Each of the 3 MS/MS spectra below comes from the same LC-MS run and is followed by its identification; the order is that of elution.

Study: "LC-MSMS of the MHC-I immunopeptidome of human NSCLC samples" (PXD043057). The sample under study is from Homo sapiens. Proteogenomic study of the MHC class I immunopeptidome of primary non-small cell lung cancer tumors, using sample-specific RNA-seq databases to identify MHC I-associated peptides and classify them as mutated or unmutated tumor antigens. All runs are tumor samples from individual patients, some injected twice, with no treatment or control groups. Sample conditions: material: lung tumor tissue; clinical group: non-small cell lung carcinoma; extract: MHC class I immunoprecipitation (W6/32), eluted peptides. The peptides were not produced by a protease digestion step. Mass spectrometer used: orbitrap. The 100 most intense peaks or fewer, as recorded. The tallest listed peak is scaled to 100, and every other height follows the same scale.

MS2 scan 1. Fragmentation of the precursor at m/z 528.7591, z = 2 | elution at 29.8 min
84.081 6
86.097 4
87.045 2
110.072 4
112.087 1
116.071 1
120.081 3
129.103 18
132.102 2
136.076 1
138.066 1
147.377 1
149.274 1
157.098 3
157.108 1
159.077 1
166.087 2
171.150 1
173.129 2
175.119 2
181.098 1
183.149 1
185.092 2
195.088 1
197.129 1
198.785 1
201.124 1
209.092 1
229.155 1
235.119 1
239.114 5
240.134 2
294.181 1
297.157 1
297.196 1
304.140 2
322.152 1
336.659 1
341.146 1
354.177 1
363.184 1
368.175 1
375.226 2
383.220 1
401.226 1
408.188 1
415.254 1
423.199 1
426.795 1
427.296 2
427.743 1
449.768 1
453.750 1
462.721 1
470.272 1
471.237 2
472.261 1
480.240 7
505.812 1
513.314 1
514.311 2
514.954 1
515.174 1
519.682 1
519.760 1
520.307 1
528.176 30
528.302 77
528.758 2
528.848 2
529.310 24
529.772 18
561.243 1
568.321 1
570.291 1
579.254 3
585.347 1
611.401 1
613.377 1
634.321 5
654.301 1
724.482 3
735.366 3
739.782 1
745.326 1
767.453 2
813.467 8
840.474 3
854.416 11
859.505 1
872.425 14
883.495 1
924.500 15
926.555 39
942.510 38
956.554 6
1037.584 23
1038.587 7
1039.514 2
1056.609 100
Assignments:
84.08: K-NH3 immonium
110.07: H immonium
120.08: F immonium
157.10: a2
166.09: y1
185.09: b2
294.18: y2
304.14: b3-H2O
322.15: b3
423.20: b4
519.76: parent-H2O^2
528.76: parent^2
634.32: y5
735.37: y6
745.33: b7-H2O
854.42: y7-H2O
872.43: y7
Possible peptides: {"SPHTPNEKF": "90%"}
Modified residues: none; Formula: C47H69N13O15; Explained intensity: 11%; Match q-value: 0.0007; Neutral mass: 1055.504 Da

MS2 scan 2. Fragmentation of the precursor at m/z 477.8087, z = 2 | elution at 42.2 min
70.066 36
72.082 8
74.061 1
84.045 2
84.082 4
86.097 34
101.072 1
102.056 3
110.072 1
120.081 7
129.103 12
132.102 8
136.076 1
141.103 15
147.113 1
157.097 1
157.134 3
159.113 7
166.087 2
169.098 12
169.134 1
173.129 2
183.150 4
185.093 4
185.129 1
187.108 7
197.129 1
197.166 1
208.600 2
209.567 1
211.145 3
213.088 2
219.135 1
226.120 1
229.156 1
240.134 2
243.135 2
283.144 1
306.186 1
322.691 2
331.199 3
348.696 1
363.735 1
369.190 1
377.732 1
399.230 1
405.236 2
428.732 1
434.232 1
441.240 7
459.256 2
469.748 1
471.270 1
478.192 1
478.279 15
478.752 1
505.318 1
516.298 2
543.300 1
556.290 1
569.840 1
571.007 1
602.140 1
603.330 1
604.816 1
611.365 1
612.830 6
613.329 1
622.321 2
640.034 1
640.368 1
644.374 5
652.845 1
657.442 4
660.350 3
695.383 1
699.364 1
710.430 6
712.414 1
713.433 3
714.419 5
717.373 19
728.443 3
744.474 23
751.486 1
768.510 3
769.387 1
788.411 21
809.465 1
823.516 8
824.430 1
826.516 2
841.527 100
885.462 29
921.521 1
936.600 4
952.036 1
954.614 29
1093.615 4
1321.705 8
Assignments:
70.07: P immonium
84.08: K-NH3 immonium
86.10: L/I immonium
132.10: y1
157.10: internal PS-CO
157.13: internal AL-CO
183.15: a2
185.09: internal PS
185.13: internal AL
211.15: b2
363.74: y7-H2O^2
657.44: y6
710.43: b7
744.47: y7
823.52: b8
841.53: y8
954.61: parent
Possible peptides: {"IPSGKRALI": "99%"}
Modified residues: none; Formula: C43H79N13O11; Explained intensity: 50%; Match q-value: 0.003; From protein: Abl interactor 1 (ABI1, Q8IZP0); Neutral mass: 953.603 Da
Looks chimeric with: APAGGSPRML, charge 2, m/z 478.75; its peaks: b2 169.10, b3 240.13, y4 516.30, y5 603.33, y6 660.35, y7 717.37, y8 788.41, y9 885.46

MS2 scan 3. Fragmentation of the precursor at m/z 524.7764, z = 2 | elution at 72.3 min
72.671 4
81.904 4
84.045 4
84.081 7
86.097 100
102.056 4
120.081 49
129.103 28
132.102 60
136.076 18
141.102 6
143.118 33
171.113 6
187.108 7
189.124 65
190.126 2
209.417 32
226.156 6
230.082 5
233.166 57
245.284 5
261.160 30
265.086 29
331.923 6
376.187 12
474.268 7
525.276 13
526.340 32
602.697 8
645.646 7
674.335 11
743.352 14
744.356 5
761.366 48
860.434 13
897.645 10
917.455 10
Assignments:
84.08: K-NH3 immonium
86.10: L/I immonium
132.10: y1
136.08: Y immonium
171.11: y2-H2O
187.11: internal SV
189.12: y2
190.13: y2 13C
226.16: b2
674.34: b6
743.35: b7-H2O
744.36: b7-H2O 13C
761.37: b7
860.43: b8
917.46: b9
Possible peptides: {"KPYGPMSVGL": "99%"}
Modified residues: none; Formula: C48H77N11O13S; Explained intensity: 49%; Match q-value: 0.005; From protein: Neutral alpha-glucosidase AB (GANAB, Q14697); Neutral mass: 1047.538 Da